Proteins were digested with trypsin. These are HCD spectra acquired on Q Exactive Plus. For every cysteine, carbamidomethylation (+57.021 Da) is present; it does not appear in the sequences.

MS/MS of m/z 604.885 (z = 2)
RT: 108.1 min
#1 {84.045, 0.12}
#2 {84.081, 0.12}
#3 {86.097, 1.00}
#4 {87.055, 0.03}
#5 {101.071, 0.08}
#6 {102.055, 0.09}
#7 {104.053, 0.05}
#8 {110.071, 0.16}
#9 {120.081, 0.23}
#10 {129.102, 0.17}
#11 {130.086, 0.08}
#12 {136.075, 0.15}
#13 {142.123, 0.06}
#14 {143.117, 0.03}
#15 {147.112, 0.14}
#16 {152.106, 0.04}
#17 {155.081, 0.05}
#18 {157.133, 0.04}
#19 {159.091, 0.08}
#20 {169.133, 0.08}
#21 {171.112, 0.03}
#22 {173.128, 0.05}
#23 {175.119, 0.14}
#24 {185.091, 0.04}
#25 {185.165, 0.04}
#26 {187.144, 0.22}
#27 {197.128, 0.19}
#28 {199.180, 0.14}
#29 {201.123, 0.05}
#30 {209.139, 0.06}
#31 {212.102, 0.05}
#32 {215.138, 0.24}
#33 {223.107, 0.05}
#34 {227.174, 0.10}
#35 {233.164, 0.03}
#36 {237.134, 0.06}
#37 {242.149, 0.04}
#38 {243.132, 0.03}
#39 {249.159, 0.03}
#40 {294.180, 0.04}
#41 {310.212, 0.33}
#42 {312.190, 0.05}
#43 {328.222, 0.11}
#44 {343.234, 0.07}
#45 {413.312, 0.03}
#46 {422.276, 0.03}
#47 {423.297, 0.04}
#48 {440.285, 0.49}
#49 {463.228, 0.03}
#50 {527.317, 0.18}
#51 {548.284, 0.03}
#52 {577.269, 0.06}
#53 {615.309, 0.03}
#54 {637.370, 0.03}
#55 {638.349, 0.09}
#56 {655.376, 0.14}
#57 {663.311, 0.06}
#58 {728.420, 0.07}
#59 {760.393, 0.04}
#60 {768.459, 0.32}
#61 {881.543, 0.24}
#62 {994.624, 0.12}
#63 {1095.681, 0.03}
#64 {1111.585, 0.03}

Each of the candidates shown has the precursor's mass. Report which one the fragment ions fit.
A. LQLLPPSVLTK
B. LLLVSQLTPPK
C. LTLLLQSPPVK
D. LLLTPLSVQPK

Choice C, LTLLLQSPPVK. Match counts for b and y ions: 3 for A, 3 for B, 11 for C and 4 for D.

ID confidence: 99%
Fragment assignments:
mz,ion
84.045,Imm-Q-NH3
84.081,Imm-K-NH3
86.097,Imm-L/I
101.071,Imm-Q
129.102,y1-H2O
130.086,y1-NH3
147.112,y1
185.091,internal SP
187.144,a2
197.128,b2-H2O
199.180,internal LL-CO
215.138,b2
227.174,internal LL
242.149,internal LQ
294.180,internal PPV
310.212,b3-H2O
328.222,b3
343.234,y3
422.276,y4-H2O
423.297,b4-H2O
440.285,y4
527.317,y5
637.370,y6-H2O
638.349,y6-NH3
655.376,y6
768.459,y7
881.543,y8
994.624,y9
1095.681,y10